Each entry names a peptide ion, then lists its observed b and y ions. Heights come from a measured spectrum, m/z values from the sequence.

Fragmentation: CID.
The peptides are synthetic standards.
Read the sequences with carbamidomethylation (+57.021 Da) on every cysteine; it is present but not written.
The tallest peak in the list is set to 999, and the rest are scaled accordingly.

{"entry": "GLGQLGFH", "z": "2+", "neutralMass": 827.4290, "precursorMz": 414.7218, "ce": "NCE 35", "peaks": {"156.077": [30, "y1"],"171.113": [320, "b2"],"228.134": [50, "b3"],"301.158": [20, "y5^2+"],"303.145": [50, "y2"],"329.669": [150, "y6^2+"],"356.193": [170, "b4"],"360.167": [470, "y3"],"386.211": [60, "y7^2+"],"469.277": [230, "b5"],"473.251": [410, "y4"],"526.298": [30, "b6"],"601.309": [70, "y5"],"658.331": [999, "y6"],"673.367": [10, "b7"]}}

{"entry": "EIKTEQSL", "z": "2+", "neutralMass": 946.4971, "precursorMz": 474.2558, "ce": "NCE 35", "peaks": {"219.134": [999, "y2"],"243.134": [93, "b2"],"347.193": [197, "y3"],"353.193": [209, "y6^2+"],"371.229": [46, "b3"],"408.709": [209, "b7^2+"],"409.735": [128, "y7^2+"],"577.283": [302, "y5"],"601.319": [35, "b5"],"705.378": [511, "y6"],"729.378": [151, "b6"],"816.410": [81, "b7"]}}

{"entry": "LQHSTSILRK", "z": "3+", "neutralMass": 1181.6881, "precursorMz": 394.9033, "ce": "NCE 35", "peaks": {"208.653": [50, "y3^2+"],"242.150": [170, "b2"],"265.195": [40, "y4^2+"],"303.214": [20, "y2"],"308.711": [50, "y5^2+"],"327.664": [10, "b6^2+"],"359.235": [20, "y6^2+"],"379.209": [60, "b3"],"402.751": [50, "y7^2+"],"416.298": [160, "y3"],"471.280": [999, "y8^2+"],"518.799": [50, "b9^2+"],"529.382": [40, "y4"],"535.309": [110, "y9^2+"],"567.289": [10, "b5"],"616.414": [50, "y5"],"654.321": [30, "b6"],"717.462": [20, "y6"],"804.494": [10, "y7"]}}

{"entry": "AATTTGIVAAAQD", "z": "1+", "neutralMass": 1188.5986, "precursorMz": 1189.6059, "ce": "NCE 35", "peaks": {"475.215": [20, "y5"],"574.283": [120, "y6"],"616.330": [50, "b7"],"687.367": [70, "y7"],"715.398": [230, "b8"],"744.389": [100, "y8"],"786.436": [310, "b9"],"845.436": [70, "y9"],"857.473": [739, "b10"],"928.510": [999, "b11"],"946.484": [40, "y10"],"1047.532": [70, "y11"],"1056.568": [599, "b12"],"1118.569": [10, "y12"]}}

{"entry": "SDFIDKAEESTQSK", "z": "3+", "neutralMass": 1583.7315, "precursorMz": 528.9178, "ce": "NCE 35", "peaks": {"203.066": [90, "b2"],"234.145": [20, "y2"],"340.167": [10, "y6^2+"],"350.135": [80, "b3"],"362.203": [10, "y3"],"389.193": [10, "b7^2+"],"440.206": [20, "y8^2+"],"453.714": [30, "b8^2+"],"463.219": [70, "b4"],"504.254": [20, "y9^2+"],"518.235": [40, "b9^2+"],"550.283": [80, "y5"],"561.767": [200, "y10^2+"],"618.309": [380, "y11^2+"],"676.304": [20, "b12^2+"],"679.326": [140, "y6"],"691.844": [999, "y12^2+"],"719.820": [10, "b13^2+"],"749.357": [30, "y13^2+"],"777.378": [10, "b7"],"808.368": [10, "y7"],"906.420": [20, "b8"]}}

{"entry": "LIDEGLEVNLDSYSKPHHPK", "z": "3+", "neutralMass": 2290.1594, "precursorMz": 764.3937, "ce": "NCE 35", "peaks": {"342.202": [10, "b3"],"471.245": [10, "b4"],"615.336": [20, "y5"],"641.350": [10, "b6"],"711.860": [60, "y12^2+"],"825.915": [160, "y14^2+"],"882.457": [60, "y15^2+"],"910.968": [230, "y16^2+"],"975.489": [110, "y17^2+"],"1024.508": [70, "b18^2+"],"1033.003": [999, "y18^2+"],"1089.545": [30, "y19^2+"]}}

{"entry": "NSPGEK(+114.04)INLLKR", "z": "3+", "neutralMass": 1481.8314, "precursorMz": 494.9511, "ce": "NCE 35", "peaks": {"202.082": [50, "b2"],"416.298": [10, "y3"],"477.736": [80, "b8^2+"],"499.827": [10, "y7^2+"],"592.859": [40, "y9^2+"],"641.385": [999, "y10^2+"],"643.425": [10, "y5"],"684.902": [40, "y11^2+"]}}

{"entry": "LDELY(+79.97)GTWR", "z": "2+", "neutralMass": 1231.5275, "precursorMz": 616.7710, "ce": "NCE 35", "peaks": {"175.119": [10, "y1"],"229.118": [190, "b2"],"260.137": [20, "y4^2+"],"358.161": [330, "b3"],"361.198": [190, "y2"],"381.652": [10, "y5^2+"],"438.194": [30, "y6^2+"],"462.246": [60, "y3"],"471.245": [200, "b4"],"502.716": [280, "y7^2+"],"519.267": [579, "y4"],"560.229": [120, "y8^2+"],"714.275": [230, "b5"],"762.297": [999, "y5"],"771.296": [20, "b6"],"872.344": [40, "b7"],"875.381": [430, "y6"],"1004.424": [100, "y7"],"1058.423": [40, "b8"],"1119.451": [80, "y8"]}}

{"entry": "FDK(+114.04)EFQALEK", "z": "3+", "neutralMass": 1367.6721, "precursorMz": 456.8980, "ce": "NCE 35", "peaks": {"147.113": [140, "y1"],"195.123": [30, "y3^2+"],"230.642": [70, "y4^2+"],"253.124": [30, "b3^2+"],"263.103": [200, "b2"],"276.155": [330, "y2"],"294.671": [230, "y5^2+"],"317.645": [240, "b4^2+"],"368.205": [460, "y6^2+"],"389.239": [659, "y3"],"391.179": [999, "b5^2+"],"432.727": [500, "y7^2+"],"460.277": [110, "y4"],"490.727": [350, "b7^2+"],"505.241": [80, "b3"],"547.269": [140, "b8^2+"],"553.796": [330, "y8^2+"],"588.335": [709, "y5"],"611.309": [60, "y9^2+"],"611.791": [320, "b9^2+"],"634.283": [519, "b4"],"735.404": [160, "y6"],"781.352": [230, "b5"],"909.410": [30, "b6"],"980.447": [20, "b7"]}}

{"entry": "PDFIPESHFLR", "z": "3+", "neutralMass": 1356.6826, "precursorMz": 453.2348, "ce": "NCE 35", "peaks": {"175.119": [10, "y1"],"213.087": [130, "b2"],"286.669": [60, "y4^2+"],"288.203": [30, "y2"],"330.185": [360, "y5^2+"],"360.155": [80, "b3"],"435.271": [160, "y3"],"443.233": [999, "y7^2+"],"462.217": [20, "b8^2+"],"473.239": [90, "b4"],"499.775": [130, "y8^2+"],"535.751": [20, "b9^2+"],"572.330": [50, "y4"],"573.309": [370, "y9^2+"],"630.822": [340, "y10^2+"],"659.362": [60, "y5"],"699.335": [70, "b6"],"788.405": [20, "y6"],"885.458": [190, "y7"]}}